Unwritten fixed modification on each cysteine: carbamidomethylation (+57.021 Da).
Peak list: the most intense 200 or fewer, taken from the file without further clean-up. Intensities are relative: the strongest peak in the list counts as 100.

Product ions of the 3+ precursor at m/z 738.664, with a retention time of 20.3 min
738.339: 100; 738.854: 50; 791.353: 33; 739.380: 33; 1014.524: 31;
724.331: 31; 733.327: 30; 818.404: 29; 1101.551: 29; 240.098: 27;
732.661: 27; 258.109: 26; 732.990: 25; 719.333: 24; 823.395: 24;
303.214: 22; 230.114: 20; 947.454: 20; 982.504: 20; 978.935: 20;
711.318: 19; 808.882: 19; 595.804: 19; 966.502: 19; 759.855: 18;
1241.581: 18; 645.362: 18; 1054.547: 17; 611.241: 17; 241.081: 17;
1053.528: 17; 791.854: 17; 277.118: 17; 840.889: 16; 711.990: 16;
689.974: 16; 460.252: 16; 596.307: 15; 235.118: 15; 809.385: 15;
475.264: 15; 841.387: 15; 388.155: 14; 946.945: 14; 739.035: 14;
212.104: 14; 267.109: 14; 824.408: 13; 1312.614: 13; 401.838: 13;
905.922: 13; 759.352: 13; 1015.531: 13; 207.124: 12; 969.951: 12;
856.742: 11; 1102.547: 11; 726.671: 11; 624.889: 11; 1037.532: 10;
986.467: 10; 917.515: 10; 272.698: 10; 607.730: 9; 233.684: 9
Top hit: QEFEVM[+15.9949]EDH[+15.9949]AGTYGLGDRK
Reliability: fair
Observed mass: 2212.970 Da
Peaks accounted for: 303.214 [y2], 475.264 [y4], 645.362 [y6], 966.502 [y9], 1037.532 [y10], 595.804 [y11++], 791.353 [y14++], 840.889 [y15++], 978.935 [y17++], 258.109 [b2], 759.352 [y14-CH4SO++], 808.882 [y15-CH4SO++], 946.945 [y17-CH4SO++], 969.951 [y17-H2O++], 240.098 [b2-H2O], 241.081 [b2-NH3], 388.155 [b3-NH3], 230.114 [a2], 732.661 [prec-H2O+++], 596.307 [y11++ iso1], 732.990 [prec-H2O+++ iso1], 733.327 [prec-H2O+++ iso2], 759.855 [y14-CH4SO++ iso1], 791.854 [y14++ iso1], 809.385 [y15-CH4SO++ iso1], 841.387 [y15++ iso1], 947.454 [y17-CH4SO++ iso1]

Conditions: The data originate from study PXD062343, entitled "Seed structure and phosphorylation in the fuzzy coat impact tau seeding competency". The sample analysed here came from Homo sapiens. Experimental condition: treatment: SAPK4 (MAPK13) kinase. The protease here was trypsin. MS instrument: Orbitrap Exploris 480 | fragmentation: HCD.